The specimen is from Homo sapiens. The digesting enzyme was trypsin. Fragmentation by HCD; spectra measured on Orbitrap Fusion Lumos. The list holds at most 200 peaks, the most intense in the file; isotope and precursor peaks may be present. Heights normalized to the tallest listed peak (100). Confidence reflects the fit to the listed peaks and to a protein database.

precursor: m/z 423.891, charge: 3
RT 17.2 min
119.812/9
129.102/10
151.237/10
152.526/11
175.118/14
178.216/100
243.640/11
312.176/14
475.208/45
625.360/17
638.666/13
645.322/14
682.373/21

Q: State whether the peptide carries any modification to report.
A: Yes. What should be reported: carbamidomethylation on C4 and a diglycine remnant of ubiquitin on K8.

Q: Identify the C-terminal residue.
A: The residue is arginine (R).

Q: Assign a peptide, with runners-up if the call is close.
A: RTGC(cam)IGAK(gg)HR [99%]

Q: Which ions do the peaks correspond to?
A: 175.118: y1, 312.176: y2, 625.360: y4, 682.373: y5, 475.208: b4, 645.322: b6

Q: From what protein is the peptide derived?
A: Large ribosomal subunit protein uL5 (RPL11, P62913), residues 147 to 156.